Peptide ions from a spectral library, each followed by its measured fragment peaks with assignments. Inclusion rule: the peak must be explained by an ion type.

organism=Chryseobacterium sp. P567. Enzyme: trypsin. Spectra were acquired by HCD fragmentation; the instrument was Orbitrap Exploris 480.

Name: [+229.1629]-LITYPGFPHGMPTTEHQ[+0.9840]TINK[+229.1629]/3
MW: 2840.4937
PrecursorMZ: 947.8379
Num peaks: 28
110.071 32 imm(H)
120.081 48 imm(F)
207.124 28 int(PH-CO)
230.170 89 whole tag
235.118 41 int(PH)
292.140 23 int(PHG)
315.259 22 a1
343.254 48 b1
376.275 36 y1
456.338 36 b2
490.317 47 y2
557.385 59 b3
603.401 23 y3
628.356 31 b9^2
656.865 74 b10^2
699.872 37 y10^2
702.439 19 b4-H2O
704.449 61 y4
720.448 87 b4
722.387 22 b11^2
722.883 23 b11^2 iso1
833.492 39 y5
874.521 54 b6
970.551 46 y6
993.594 40 a7
1021.588 100 b7
1398.739 69 y10
1586.798 19 y12
Confidence in the match: very strong

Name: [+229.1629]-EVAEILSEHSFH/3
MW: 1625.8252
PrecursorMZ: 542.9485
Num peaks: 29
110.071 27 imm(H)
120.080 4 imm(F)
156.076 24 y1
225.098 4 int(HS)
230.170 5 whole tag
264.121 4 y4^2
267.108 3 int(EH)
303.145 7 y2
336.128 3 int(SEH-H2O)
354.138 6 int(SEH)
359.212 9 b1
372.163 8 y6^2
390.177 11 y3
428.701 3 y7^2
430.285 3 a2
441.173 7 int(SEHS)
458.280 17 b2
509.226 2 y4-H2O
527.235 10 y4
529.317 32 b3
630.365 10 a4
638.268 2 y5-H2O
656.278 3 y5
658.360 100 b4
725.300 3 y6-H2O
743.310 18 y6
771.443 31 b5
856.392 8 y7
884.526 3 b6
Confidence in the match: very strong

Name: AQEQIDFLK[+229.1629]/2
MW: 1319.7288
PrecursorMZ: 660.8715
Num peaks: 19
120.081 13 imm(F)
183.076 30 b2-NH3
200.103 62 b2
230.170 28 whole tag
240.098 19 int(QE-H2O)
258.108 24 int(QE)
312.119 5 b3-NH3
329.145 23 b3
376.276 80 y1
386.165 5 int(QEQ)
440.176 6 b4-NH3
457.204 7 b4
489.359 52 y2
636.428 67 y3
751.454 100 y4
864.538 43 y5
975.569 8 y6-NH3
992.596 13 y6
1121.639 16 y7
Confidence in the match: very strong